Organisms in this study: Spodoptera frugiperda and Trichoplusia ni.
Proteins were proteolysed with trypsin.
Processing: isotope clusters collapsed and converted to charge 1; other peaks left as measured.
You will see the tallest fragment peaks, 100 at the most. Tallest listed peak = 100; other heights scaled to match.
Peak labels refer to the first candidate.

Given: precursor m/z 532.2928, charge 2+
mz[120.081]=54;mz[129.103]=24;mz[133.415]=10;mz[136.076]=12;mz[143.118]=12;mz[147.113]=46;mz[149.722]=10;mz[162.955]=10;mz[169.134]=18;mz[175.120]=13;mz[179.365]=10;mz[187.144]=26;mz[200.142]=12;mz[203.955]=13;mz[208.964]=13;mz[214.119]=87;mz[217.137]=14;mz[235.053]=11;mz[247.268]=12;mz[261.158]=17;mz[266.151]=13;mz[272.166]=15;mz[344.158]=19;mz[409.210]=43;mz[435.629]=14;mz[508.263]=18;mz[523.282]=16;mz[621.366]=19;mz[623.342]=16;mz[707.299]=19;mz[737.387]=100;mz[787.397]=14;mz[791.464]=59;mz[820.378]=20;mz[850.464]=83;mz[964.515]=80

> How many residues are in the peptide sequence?
9 amino acid residues.

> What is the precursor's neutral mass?
The value is 1062.571 Da, the product of (m/z − 1.00728) and 2.

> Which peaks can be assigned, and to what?
737.387 [y6], 214.119 [b2], 850.464 [y7], 964.515 [y8], 120.081 [F immonium], 147.113 [y1], 409.210 [y3], 129.103 [y1-18], 261.158 [internal IF], 623.342 [y5]

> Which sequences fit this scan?
#1 VNINTIFDK (99%)

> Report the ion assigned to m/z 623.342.
m/z 623.342 is due to y5, that is, the last 5 residues (TIFDK), charge 1+.

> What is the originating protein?
Uncharacterized protein LOC113502889 isoform X2 (LOC113502889, A0A7E5WI44, Trichoplusia ni), residues 133 to 141.